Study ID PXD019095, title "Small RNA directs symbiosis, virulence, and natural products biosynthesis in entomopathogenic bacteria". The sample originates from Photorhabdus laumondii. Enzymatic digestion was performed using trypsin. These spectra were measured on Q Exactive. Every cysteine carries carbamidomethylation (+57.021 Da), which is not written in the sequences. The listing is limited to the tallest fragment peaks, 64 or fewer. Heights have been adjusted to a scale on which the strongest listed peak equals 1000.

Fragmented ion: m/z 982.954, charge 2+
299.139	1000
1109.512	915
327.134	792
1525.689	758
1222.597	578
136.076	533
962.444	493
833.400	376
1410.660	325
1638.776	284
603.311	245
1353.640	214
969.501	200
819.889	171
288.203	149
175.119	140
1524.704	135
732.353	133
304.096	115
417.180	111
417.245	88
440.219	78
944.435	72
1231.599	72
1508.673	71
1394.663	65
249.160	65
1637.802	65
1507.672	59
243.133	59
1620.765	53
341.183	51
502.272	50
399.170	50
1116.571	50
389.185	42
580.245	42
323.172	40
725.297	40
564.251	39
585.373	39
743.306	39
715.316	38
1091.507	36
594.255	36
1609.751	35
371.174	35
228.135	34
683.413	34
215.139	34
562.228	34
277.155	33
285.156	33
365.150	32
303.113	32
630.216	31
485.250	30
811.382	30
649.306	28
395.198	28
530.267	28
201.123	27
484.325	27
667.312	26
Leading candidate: YYLN[Deamidated]GMLFETEGEELR, probability 0.99
Mods: deamidation on N4 | Molecular formula: C88H129N19O30S | Share of listed intensity explained: 85% | Bonds covered: 13 of 15 | Species: Photorhabdus laumondii
Peaks accounted for:
299.139 → a2
1109.512 → y9
327.134 → b2
1525.689 → y13
1222.597 → y10
136.076 → imm. Y
962.444 → y8
833.400 → y7
1410.660 → y12
1638.776 → y14
603.311 → y5
1353.640 → y11
819.889 → y14(2+)
288.203 → y2
175.119 → y1
732.353 → y6
304.096 → int N[Deamidated]GM
417.180 → int LN[Deamidated]GM
417.245 → y3
440.219 → b3
944.435 → y8-18
1508.673 → y13-18 iso1
249.160 → int YL-28
1507.672 → y13-18
243.133 → int EL
1620.765 → y14-18
725.297 → b6-18
743.306 → b6
715.316 → a6
1091.507 → y9-18
594.255 → b5-18
215.139 → int EL-28
277.155 → int YL
811.382 → y14-17(2+)